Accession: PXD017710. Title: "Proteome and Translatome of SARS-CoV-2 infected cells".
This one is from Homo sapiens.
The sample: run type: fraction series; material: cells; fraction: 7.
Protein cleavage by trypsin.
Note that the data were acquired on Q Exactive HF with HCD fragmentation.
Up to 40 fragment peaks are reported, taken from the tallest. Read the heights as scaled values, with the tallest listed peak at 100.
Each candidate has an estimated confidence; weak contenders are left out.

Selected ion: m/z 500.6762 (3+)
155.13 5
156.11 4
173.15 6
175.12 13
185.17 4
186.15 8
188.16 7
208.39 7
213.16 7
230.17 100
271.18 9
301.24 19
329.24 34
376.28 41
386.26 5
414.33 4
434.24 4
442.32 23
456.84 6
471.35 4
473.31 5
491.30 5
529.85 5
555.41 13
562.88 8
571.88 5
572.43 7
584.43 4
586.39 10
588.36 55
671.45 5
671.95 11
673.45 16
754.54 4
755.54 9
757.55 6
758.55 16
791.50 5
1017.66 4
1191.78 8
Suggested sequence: [+229.1629]-VILK[+229.1629]PDK[+229.1629] - 0.99
Chemical formula: C62[13C]12H129N12[15N]3O16
Monoisotopic mass: 1499.0055 Da
Bonds covered: 6 of 6
Protein: Pre-mRNA-processing-splicing factor 8 (PRPF8, Q6P2Q9)
Position in protein: 1952-1958
Measured neutral mass: 1499.007 Da
Ion assignments:
230.17: cleaved tag
301.24: a1
329.24: b1
376.28: y1
414.33: a2
442.32: b2
456.84: b4^2+
471.35: internal-LK[+229.1629]
473.31: y4^2+
491.30: y2
529.85: y5^2+
555.41: b3
562.88: b6^2+
584.43: internal-ILK[+229.1629]
586.39: y6^2+
588.36: y3